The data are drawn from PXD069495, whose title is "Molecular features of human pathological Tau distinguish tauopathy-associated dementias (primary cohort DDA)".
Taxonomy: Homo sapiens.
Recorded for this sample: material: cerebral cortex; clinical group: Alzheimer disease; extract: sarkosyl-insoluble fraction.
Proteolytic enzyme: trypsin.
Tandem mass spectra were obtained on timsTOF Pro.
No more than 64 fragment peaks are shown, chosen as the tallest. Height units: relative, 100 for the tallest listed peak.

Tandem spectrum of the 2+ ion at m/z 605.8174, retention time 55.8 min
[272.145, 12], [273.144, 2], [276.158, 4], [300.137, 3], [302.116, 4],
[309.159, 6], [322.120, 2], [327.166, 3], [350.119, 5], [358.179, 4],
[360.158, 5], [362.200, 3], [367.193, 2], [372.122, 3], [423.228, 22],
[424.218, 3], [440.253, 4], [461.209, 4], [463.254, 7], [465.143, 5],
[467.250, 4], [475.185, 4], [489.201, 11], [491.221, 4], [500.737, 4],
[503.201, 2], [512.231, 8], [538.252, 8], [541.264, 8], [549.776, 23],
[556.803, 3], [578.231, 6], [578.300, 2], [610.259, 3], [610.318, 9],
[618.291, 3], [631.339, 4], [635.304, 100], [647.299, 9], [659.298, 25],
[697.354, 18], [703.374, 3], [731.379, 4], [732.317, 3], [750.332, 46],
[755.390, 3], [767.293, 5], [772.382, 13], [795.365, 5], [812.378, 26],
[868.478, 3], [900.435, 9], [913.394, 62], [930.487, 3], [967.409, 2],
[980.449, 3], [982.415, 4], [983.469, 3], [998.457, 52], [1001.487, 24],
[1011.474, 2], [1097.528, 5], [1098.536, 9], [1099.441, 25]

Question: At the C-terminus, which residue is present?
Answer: Lysine, symbol K.

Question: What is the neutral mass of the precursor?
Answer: Applying (m/z − 1.00728) × 2 yields 1209.620 Da.

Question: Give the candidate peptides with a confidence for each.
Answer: IVWDSFTTNK
Reliability: 0.99
Other possibilities: -

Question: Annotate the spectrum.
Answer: {"y3": 362.200, "y4": 463.254, "y8-NH3++": 491.221, "y5": 610.318, "y6": 697.354, "y7-NH3": 795.365, "y7": 812.378, "y8-H2O": 980.449, "y8": 998.457, "y9": 1097.528}

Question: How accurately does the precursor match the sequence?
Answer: m/z (calc) = 605.8088; error = +14.2 ppm.